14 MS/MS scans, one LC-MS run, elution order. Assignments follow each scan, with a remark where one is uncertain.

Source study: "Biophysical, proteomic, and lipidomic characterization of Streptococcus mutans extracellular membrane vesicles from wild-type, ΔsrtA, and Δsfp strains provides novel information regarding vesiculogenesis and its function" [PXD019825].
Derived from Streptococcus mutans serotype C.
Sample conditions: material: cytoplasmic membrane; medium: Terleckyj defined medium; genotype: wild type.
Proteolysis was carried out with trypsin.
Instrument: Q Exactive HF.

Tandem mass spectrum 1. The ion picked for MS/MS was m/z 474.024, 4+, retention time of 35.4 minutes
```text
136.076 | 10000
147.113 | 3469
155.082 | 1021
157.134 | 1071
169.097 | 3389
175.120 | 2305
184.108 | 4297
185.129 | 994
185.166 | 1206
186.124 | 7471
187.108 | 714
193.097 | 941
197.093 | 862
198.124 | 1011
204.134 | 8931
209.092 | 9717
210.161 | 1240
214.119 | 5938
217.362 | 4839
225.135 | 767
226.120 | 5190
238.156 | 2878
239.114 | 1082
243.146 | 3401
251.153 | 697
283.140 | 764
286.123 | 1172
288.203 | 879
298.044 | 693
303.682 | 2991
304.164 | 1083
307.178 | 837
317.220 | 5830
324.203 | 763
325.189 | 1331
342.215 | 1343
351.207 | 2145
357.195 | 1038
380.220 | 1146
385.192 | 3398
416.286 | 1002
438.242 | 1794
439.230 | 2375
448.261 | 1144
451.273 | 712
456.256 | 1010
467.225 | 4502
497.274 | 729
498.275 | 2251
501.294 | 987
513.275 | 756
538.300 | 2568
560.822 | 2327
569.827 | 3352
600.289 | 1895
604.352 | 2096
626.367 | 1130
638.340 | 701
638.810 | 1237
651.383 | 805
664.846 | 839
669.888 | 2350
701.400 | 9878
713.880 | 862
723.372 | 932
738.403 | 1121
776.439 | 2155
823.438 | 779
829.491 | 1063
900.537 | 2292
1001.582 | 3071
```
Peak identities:
- 147.113: y1
- 204.134: y2
- 317.220: y3
- 416.286: y4
- 604.352: y6
- 701.400: y7
- 351.207: y7^2
- 829.491: y8
- 900.537: y9
- 1001.582: y10
- 501.294: y10^2
- 569.827: y11^2
- 380.220: y11^3
- 626.367: y12^2
- 669.888: y13^2
- 776.439: y15^2
- 243.146: b2
- 342.215: b3
- 456.256: b4
- 497.274: b9^2
- 186.124: y2-H2O
- 187.108: y2-NH3
- 560.822: y11-H2O^2
- 225.135: b2-H2O
- 226.120: b2-NH3
- 324.203: b3-H2O
- 325.189: b3-NH3
- 438.242: b4-H2O
- 439.230: b4-NH3
- 538.300: b5-NH3
- 738.403: b7-NH3
- 155.082: int PG
- 214.119: int VN
- 239.114: int HT
- 251.153: int LH
- 286.123: int PGM
- 385.192: int PGMV
- 498.275: int PGMVI
Suggested sequence: NKVNVSLHTAKPGMVIGK (secure)
Matched intensity: 59%
Organism: Streptococcus mutans
Peptide ends: one end was not made by the enzyme

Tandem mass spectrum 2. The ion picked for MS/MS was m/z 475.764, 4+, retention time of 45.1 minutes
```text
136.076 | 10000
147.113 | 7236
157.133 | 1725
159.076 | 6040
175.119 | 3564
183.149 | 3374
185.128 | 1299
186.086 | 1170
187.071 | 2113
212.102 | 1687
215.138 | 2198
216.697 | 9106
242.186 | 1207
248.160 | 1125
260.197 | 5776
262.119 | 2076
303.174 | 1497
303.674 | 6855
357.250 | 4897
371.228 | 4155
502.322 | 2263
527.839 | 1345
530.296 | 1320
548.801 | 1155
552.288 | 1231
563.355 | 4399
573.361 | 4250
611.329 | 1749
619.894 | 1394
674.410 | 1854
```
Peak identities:
- 147.113: y1
- 260.197: y2
- 502.322: y4
- 573.361: y5
- 674.410: y6
- 262.119: b2
- 548.801: b9^2
- 242.186: y2-H2O
- 371.228: y3-H2O
Suggested sequence: FNTIKHLNQETAIEIK at M+1 (probable)
Matched intensity: 31%
Organism: Streptococcus mutans

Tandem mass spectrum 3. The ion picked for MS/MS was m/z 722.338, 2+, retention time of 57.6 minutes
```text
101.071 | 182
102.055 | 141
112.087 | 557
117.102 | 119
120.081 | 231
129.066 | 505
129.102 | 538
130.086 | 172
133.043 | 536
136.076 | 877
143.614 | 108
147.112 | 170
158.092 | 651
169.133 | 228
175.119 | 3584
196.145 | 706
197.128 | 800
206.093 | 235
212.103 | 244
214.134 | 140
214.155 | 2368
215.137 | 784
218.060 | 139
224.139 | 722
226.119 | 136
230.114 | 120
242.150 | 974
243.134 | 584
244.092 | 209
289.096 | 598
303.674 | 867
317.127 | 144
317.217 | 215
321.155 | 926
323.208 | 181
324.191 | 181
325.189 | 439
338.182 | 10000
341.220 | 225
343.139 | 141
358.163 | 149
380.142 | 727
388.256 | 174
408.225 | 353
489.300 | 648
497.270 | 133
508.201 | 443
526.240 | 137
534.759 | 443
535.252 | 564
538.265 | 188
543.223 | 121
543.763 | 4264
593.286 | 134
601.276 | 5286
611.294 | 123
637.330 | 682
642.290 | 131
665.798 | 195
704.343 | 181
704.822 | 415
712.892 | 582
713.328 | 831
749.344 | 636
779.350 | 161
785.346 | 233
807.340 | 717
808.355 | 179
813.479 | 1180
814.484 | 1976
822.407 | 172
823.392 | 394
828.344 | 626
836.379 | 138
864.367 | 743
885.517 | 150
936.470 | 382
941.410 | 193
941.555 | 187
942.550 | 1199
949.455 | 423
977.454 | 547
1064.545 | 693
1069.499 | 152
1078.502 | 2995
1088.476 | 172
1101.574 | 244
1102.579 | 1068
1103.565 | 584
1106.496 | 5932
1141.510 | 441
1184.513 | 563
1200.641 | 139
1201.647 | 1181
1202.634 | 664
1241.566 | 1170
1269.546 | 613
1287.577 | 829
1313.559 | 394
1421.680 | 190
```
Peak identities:
- 175.119: y1
- 338.182: y2
- 538.265: y4
- 637.330: y5
- 823.392: y7
- 936.470: y8
- 1064.545: y9
- 601.276: y10^2
- 665.798: y11^2
- 243.134: b2
- 380.142: b3
- 508.201: b4
- 977.454: b9
- 1106.496: b10
- 158.092: y1-NH3
- 321.155: y2-NH3
- 749.344: y6-NH3
- 1184.513: y10-NH3
- 1313.559: y11-NH3
- 1088.476: b10-H2O
- 215.137: a2
- 949.455: a9
- 1078.502: a10
- 713.328: p-H2O^2
- 214.155: int QL-CO
- 242.150: int QL
- 101.071: immonium Q
- 102.055: immonium E
- 112.087: immonium R-NH3
- 136.076: immonium Y
Suggested sequence: IEDQLGEVAEYR plus a sodium ion in place of a proton (+21.982 Da), site not determined (probable)
Organism: Streptococcus mutans

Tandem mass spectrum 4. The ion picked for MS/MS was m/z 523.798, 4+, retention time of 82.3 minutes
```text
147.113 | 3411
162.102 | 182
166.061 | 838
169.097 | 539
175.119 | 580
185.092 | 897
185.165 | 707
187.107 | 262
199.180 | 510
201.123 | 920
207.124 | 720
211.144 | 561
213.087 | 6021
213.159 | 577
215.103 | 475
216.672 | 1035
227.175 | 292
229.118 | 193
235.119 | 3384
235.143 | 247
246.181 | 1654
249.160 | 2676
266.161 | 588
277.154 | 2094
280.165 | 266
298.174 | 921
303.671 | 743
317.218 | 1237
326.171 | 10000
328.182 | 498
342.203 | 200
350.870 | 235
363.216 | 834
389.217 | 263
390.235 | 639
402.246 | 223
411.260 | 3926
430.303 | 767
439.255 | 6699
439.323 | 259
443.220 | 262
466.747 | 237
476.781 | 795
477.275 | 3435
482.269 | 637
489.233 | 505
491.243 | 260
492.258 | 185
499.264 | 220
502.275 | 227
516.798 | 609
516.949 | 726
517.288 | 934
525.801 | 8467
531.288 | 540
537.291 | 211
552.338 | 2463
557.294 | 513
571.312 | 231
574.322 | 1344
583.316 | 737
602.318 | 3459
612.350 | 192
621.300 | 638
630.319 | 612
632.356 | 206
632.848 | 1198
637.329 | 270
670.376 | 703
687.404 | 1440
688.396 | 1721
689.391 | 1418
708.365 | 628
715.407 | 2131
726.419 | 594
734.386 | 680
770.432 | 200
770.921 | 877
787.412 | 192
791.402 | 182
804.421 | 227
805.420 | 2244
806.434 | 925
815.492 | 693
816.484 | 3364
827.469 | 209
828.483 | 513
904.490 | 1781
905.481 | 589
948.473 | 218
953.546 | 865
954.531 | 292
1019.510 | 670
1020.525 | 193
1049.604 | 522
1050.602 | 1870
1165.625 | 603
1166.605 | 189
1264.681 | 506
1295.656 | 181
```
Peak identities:
- 147.113: y1
- 246.181: y2
- 317.218: y3
- 430.303: y4
- 688.396: y6
- 816.484: y7
- 953.546: y8
- 477.275: y8^2
- 1050.602: y9
- 525.801: y9^2
- 350.870: y9^3
- 1165.625: y10
- 583.316: y10^2
- 389.217: y10^3
- 1264.681: y11
- 632.848: y11^2
- 689.391: y12^2
- 770.921: y13^2
- 827.469: y14^2
- 211.144: b2
- 326.171: b3
- 439.255: b4
- 552.338: b5
- 715.407: b6
- 828.483: b7
- 670.376: y6-H2O
- 516.798: y9-H2O^2
- 517.288: y9-NH3^2
- 298.174: a3
- 411.260: a4
- 687.404: a6
- 185.092: int PD-CO
- 185.165: int IV-CO
- 187.107: int VD-CO
- 199.180: int II-CO
- 201.123: int DI-CO
- 207.124: int PH-CO
- 213.087: int PD
- 213.159: int IV
- 215.103: int VD
- 227.175: int II
- 229.118: int DI
- 235.119: int PH
- 249.160: int IY-CO
- 266.161: int HK
- 277.154: int IY
- 342.203: int DII
- 363.216: int PHK
- 492.258: int PHKE
- 602.318: int PDIIY
- 621.300: int PHKEQ[Deamidated]
- 734.386: int PHKEQ[Deamidated]I
Suggested sequence: IPDIIYIVDPHKEQ[Deamidated]IAVK (probable)
Matched intensity: 79%
Organism: Streptococcus mutans

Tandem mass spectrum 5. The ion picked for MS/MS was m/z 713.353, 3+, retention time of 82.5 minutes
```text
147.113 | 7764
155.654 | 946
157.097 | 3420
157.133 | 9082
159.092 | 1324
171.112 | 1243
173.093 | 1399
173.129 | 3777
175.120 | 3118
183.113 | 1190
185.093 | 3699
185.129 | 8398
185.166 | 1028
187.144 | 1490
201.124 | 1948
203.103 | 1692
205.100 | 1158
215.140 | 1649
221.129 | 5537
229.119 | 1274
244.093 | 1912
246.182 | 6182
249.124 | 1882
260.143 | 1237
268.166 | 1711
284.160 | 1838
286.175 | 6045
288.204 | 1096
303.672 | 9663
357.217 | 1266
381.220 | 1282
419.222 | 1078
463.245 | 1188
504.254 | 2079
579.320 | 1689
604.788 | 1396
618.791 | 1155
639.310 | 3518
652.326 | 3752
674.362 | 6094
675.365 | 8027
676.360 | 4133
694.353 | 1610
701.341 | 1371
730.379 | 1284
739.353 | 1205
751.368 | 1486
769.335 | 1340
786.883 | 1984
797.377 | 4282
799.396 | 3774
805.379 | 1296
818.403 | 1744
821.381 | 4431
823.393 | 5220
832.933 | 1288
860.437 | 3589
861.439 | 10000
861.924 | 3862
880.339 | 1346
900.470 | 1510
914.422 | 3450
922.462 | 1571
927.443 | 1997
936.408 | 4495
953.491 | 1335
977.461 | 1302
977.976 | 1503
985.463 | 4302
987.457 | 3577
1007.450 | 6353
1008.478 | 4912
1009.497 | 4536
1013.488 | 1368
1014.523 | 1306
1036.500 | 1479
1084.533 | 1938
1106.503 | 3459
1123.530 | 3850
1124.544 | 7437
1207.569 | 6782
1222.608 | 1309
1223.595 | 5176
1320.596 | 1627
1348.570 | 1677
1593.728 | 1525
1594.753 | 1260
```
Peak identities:
- 147.113: y1
- 246.182: y2
- 652.326: y5
- 799.396: y6
- 936.408: y7
- 1007.450: y8
- 1106.503: y9
- 1207.569: y10
- 1593.728: y14
- 797.377: y14^2
- 977.461: y17^2
- 185.129: b2
- 286.175: b3
- 818.403: b8
- 357.217: y3-H2O
- 268.166: b3-H2O
- 1014.523: b10-H2O
- 987.457: b18-H2O^2
- 157.133: a2
Suggested sequence: IATMKGDTITVADFYNEVK and a sodium ion in place of a proton (+21.982 Da), position not fixed by the fragments (probable)
Organism: Streptococcus mutans

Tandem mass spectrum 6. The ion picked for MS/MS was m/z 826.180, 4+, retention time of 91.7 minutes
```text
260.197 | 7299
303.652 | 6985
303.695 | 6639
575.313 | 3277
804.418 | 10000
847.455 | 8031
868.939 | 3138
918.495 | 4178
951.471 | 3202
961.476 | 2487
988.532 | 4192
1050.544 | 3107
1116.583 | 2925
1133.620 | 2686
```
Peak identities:
- 260.197: y2
- 575.313: y4
- 804.418: y6
- 988.532: y8
- 1116.583: y9
- 868.939: b16^2
Suggested sequence: LEQDGLITKHEITSNGYVNAQAITQWEKI at M+2 (uncertain)

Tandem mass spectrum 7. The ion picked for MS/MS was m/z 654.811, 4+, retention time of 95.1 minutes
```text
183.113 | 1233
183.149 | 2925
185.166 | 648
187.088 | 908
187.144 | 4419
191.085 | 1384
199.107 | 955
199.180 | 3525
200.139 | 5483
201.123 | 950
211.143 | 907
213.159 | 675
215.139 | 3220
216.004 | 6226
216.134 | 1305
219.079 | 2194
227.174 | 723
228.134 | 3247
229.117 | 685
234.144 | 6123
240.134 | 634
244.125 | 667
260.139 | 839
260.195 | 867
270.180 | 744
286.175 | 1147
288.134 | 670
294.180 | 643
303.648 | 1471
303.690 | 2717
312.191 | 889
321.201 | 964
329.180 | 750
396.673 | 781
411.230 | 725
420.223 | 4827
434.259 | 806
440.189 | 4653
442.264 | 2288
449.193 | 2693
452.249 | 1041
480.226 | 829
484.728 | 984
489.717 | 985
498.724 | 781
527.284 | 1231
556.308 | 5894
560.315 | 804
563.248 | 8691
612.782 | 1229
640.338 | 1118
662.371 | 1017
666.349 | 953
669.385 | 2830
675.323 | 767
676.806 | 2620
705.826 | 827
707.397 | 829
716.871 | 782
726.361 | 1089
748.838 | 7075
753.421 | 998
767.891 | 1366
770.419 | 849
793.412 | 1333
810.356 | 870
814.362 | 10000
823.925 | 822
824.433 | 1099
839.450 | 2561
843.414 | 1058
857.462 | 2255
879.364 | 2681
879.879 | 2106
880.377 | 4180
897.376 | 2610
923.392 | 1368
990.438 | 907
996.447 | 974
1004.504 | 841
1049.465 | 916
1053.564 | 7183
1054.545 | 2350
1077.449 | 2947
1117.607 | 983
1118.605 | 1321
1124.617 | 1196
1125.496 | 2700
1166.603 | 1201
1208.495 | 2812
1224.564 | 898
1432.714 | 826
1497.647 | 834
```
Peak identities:
- 234.144: y2
- 420.223: y3
- 396.673: y6^2
- 748.838: y12^2
- 814.362: y13^2
- 879.879: y14^2
- 923.392: y15^2
- 228.134: b2
- 556.308: b5
- 669.385: b6
- 857.462: b8
- 216.134: y2-H2O
- 753.421: b7-NH3
- 839.450: b8-H2O
- 200.139: a2
- 286.175: int AIT
- 329.180: int KEA
- 442.264: int IKEA
- 880.377: y14^2+i
Suggested sequence: NIKEAITSMMSNEFRAENEWSK at M+1 (probable)
Matched intensity: 35%
Organism: Streptococcus mutans

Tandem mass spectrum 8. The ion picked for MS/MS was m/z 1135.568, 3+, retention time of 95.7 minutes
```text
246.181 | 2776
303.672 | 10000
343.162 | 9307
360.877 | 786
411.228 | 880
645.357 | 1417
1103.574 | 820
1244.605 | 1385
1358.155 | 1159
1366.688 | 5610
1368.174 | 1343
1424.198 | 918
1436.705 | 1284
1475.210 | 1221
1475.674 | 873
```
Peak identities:
- 246.181: y2
- 645.357: y6
- 1436.705: y13
- 1103.574: y19^2
- 1366.688: y24^2
- 1424.198: y25^2
- 343.162: b3
- 1358.155: y24-NH3^2
Suggested sequence: INDLTDPNMLAHLLKYDSTQGRFDGNVEVK at M+1 (uncertain)

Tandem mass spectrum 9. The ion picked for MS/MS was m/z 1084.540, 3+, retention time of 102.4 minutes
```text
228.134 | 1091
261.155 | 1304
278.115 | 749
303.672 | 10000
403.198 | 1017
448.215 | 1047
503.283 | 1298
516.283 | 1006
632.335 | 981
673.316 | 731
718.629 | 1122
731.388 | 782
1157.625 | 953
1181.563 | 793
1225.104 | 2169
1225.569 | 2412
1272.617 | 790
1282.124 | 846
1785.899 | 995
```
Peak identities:
- 261.155: y2
- 503.283: y4
- 632.335: y5
- 731.388: y6
- 1157.625: y11
- 1785.899: y17
- 1181.563: y23^2
- 1225.104: y24^2
- 448.215: b4
- 1272.617: y25-H2O^2
- 673.316: b6-NH3
Suggested sequence: IGYNLELSGDVAAYGQAEKN[Deamidated]GANLAVEEINK (favoured) or IGYNLELSGDVAAYGQ[Deamidated]AEKNGANLAVEEINK (outside chance)
The site of the modification is ambiguous.
Organism: Streptococcus mutans

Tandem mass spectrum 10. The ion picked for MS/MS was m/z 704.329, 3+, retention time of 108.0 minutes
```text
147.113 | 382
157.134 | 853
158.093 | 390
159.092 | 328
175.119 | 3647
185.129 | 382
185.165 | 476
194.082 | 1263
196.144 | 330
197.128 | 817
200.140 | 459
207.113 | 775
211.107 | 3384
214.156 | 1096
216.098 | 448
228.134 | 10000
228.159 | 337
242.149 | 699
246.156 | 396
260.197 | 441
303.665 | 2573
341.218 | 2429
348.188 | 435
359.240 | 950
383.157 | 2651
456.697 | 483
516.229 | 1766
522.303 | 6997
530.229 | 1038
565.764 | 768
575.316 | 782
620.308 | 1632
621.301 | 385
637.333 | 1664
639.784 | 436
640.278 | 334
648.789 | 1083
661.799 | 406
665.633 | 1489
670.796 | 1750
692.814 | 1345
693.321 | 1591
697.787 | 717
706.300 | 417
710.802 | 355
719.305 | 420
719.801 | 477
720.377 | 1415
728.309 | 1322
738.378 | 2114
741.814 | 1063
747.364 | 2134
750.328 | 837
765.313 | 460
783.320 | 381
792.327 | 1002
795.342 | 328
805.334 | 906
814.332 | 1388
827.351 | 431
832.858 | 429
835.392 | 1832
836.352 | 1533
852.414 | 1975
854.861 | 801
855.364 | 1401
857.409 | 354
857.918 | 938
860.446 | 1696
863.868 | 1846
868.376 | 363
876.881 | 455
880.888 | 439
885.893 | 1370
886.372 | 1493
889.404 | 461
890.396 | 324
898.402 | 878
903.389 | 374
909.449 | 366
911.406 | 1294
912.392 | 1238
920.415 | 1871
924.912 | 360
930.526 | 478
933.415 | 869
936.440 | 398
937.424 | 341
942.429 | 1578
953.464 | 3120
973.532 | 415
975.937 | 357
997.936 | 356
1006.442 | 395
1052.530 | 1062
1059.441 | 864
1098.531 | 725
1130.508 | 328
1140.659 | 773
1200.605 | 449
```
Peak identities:
- 175.119: y1
- 246.156: y2
- 359.240: y3
- 522.303: y4
- 637.333: y5
- 738.378: y6
- 852.414: y7
- 953.464: y8
- 1052.530: y9
- 750.328: y12^2
- 836.352: y14^2
- 885.893: y15^2
- 942.429: y16^2
- 228.134: b2
- 341.218: b3
- 765.313: b7
- 1059.441: b9
- 158.093: y1-NH3
- 620.308: y5-NH3
- 835.392: y7-NH3
- 936.440: y8-NH3
- 741.814: y12-NH3^2
- 827.351: y14-H2O^2
- 876.881: y15-H2O^2
- 933.415: y16-H2O^2
- 997.936: y17-NH3^2
- 211.107: b2-NH3
- 200.140: a2
- 157.134: int LA-CO
- 185.129: int LA
- 214.156: int QL-CO
- 216.098: int TN
- 242.149: int QL
Suggested sequence: VQLVGDDFFVTNTDYLAR + a calcium ion in place of two protons (+37.947 Da) (site open) (probable)
Organism: Streptococcus mutans

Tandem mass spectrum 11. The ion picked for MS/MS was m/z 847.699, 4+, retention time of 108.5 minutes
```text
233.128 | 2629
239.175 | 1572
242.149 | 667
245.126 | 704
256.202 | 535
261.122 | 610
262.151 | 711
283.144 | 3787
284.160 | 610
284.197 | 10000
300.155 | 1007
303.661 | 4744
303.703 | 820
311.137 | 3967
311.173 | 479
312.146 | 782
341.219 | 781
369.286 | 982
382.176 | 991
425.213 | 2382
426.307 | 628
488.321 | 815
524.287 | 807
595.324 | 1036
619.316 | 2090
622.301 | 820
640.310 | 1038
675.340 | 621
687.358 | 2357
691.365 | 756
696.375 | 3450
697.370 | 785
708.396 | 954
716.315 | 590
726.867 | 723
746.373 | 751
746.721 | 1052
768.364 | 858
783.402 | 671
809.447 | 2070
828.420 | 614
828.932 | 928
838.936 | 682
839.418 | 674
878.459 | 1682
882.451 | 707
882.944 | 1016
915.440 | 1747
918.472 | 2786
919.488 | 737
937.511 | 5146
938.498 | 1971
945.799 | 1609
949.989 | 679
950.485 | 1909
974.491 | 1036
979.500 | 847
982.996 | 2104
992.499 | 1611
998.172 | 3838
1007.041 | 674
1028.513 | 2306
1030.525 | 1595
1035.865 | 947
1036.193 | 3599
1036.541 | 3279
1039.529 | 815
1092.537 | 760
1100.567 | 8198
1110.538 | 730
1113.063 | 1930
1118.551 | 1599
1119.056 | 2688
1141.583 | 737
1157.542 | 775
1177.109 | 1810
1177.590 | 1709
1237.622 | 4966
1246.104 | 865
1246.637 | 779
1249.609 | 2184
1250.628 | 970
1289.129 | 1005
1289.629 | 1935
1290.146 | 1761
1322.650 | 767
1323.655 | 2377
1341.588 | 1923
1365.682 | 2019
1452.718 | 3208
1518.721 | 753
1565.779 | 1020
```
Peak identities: nothing assigned
Suggested sequence: not identified

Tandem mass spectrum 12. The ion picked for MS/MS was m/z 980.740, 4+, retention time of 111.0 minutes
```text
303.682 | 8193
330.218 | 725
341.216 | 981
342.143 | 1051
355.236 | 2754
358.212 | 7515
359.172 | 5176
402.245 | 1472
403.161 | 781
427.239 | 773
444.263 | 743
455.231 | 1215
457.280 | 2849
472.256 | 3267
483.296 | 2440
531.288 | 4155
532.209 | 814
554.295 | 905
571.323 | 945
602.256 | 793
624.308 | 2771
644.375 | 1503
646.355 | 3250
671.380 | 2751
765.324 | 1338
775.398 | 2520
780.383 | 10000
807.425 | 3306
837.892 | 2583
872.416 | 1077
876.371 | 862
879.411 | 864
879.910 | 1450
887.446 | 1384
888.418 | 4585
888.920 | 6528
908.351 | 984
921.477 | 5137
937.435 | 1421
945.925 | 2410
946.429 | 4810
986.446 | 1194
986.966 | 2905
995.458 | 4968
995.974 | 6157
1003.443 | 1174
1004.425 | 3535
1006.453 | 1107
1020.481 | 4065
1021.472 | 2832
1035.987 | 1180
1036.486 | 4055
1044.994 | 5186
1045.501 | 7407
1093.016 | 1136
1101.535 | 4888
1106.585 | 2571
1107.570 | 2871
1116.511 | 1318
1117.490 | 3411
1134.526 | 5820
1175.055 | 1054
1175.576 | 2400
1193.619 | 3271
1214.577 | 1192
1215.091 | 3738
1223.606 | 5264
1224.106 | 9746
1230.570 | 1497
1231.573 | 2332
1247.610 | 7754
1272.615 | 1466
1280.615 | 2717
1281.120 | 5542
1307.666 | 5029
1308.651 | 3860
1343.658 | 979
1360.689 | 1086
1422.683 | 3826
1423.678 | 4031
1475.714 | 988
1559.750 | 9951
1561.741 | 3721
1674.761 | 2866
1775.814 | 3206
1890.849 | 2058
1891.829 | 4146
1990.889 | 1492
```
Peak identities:
- 402.245: y3
- 531.288: y4
- 644.375: y5
- 807.425: y6
- 921.477: y7
- 1106.585: y9
- 1193.619: y10
- 1307.666: y11
- 1422.683: y12
- 1559.750: y13
- 780.383: y13^2
- 1674.761: y14
- 837.892: y14^2
- 1775.814: y15
- 888.418: y15^2
- 1890.849: y16
- 945.925: y16^2
- 995.458: y17^2
- 1044.994: y18^2
- 1101.535: y19^2
- 1175.055: y20^2
- 1223.606: y21^2
- 1280.615: y22^2
- 355.236: b3
- 483.296: b4
- 646.355: b5
- 775.398: b6
- 1020.481: b8
- 1134.526: b9
- 1247.610: b10
- 1360.689: b11
- 879.411: y15-H2O^2
- 879.910: y15-NH3^2
- 937.435: y16-NH3^2
- 986.446: y17-H2O^2
- 986.966: y17-NH3^2
- 1035.987: y18-H2O^2
- 1036.486: y18-NH3^2
- 1093.016: y19-NH3^2
- 1214.577: y21-H2O^2
- 1215.091: y21-NH3^2
- 872.416: b7-NH3
- 1003.443: b8-NH3
- 1116.511: b9-H2O
- 1117.490: b9-NH3
- 1230.570: b10-NH3
- 1343.658: b11-NH3
- 341.216: int NLI
- 358.212: int PFI
- 359.172: int MNL
- 457.280: int PFIV
- 472.256: int MNLI
- 888.920: y15^2+i
- 946.429: y16^2+i
- 1045.501: y18^2+i
- 1224.106: y21^2+i
- 1281.120: y22^2+i
- 1423.678: y12+i
Suggested sequence: LIQQYENMNLINPFIVVDTN[Deamidated]HDNSGKNYLEQVR (probable)
Matched intensity: 77%
Organism: Streptococcus mutans

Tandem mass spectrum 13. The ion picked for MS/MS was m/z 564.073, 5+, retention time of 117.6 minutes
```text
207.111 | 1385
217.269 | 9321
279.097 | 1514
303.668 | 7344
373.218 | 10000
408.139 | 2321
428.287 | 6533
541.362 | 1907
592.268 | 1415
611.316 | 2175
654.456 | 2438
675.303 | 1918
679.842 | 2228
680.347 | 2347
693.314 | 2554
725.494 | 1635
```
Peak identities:
- 373.218: y6^2
- 611.316: y10^2
- 679.842: y11^2
- 592.268: b5
- 693.314: b6
- 675.303: b6-H2O
- 408.139: int YDE
- 680.347: y11^2+i
Suggested sequence: FKSDNTIYDEMLHVFDDLRATER at M+1 (uncertain)

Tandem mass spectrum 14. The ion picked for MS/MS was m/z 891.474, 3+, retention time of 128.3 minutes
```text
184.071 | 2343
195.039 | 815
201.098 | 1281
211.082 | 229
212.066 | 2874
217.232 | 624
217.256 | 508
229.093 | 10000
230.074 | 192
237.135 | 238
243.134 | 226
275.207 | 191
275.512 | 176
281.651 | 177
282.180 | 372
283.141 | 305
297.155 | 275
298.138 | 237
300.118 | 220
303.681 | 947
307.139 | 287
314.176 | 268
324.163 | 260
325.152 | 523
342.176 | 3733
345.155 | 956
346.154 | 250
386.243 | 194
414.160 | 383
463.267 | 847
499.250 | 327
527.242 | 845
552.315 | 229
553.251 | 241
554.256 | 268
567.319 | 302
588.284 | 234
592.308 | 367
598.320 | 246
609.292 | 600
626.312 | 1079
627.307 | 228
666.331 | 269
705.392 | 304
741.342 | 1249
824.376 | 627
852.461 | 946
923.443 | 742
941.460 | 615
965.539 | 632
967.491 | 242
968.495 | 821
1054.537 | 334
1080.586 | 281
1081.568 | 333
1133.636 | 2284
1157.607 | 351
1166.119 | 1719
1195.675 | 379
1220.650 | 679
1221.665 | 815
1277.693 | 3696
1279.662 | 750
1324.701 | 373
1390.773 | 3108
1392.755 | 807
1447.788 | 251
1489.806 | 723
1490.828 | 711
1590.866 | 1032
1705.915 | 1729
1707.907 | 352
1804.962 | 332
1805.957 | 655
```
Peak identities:
- 275.207: y2
- 463.267: y4
- 592.308: y5
- 705.392: y6
- 852.461: y7
- 965.539: y8
- 1133.636: y10
- 567.319: y10^2
- 1220.650: y11
- 1277.693: y12
- 1390.773: y13
- 1590.866: y15
- 1705.915: y16
- 1804.962: y17
- 1166.119: y22^2
- 1279.662: y24^2
- 229.093: b2
- 342.176: b3
- 967.491: b9
- 1157.607: y22-NH3^2
- 211.082: b2-H2O
- 212.066: b2-NH3
- 324.163: b3-H2O
- 325.152: b3-NH3
- 201.098: a2
- 314.176: a3
- 230.074: int NN[Deamidated]
- 243.134: int LE
- 282.180: int PAL
- 414.160: int PSNN[Deamidated]
- 527.242: int PSNN[Deamidated]L
- 626.312: int PSNN[Deamidated]LV
- 1805.957: y17+i
Suggested sequence: NNIPSNN[Deamidated]LVDTVIGSPALFLEGMKK (uncertain) or NNIPSN[Deamidated]NLVDTVIGSPALFLEGMKK (uncertain)
The site of the modification is ambiguous.
Organism: Streptococcus mutans